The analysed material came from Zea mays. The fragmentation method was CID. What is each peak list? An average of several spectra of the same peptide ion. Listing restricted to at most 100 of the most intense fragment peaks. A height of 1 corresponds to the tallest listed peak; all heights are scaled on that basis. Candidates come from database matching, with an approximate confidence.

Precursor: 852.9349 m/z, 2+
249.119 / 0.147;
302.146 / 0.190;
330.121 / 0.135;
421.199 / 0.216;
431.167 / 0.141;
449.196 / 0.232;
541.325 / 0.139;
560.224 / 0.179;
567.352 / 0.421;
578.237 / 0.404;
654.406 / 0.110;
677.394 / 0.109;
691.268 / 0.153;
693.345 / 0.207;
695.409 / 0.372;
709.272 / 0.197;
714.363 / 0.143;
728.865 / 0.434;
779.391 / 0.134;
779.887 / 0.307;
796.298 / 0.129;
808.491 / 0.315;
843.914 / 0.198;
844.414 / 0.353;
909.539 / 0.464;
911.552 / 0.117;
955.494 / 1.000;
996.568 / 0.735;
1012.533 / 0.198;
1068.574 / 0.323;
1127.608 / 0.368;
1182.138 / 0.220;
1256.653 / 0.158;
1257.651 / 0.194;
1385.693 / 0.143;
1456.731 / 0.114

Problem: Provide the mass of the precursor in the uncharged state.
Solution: Result 1703.855 Da; calc: (m/z − 1.00728) × 2.

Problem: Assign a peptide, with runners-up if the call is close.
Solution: FTAEEMSTLQGHLLK
Certainty: very strong, 99%
Other candidates: none in contention

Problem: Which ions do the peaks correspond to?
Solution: 249.119 = b2+; 302.146 = b3-H2O+; 330.121 = int(AEE); 421.199 = a4+; 431.167 = int(TAEE); 449.196 = b4+; 560.224 = b5-H2O+; 567.352 = y5+; 578.237 = b5+; 691.268 = b6-H2O+; 693.345 = y12++; 695.409 = y6+; 709.272 = b6+; 728.865 = y13++; 779.391 = y14++; 796.298 = b7+; 808.491 = y7+; 843.914 = p-H2O++; 844.414 = p-NH3++; 909.539 = y8+; 996.568 = y9+; 1127.608 = y10+; 1256.653 = y11+; 1257.651 = y11+ isotope; 1385.693 = y12+; 1456.731 = y13+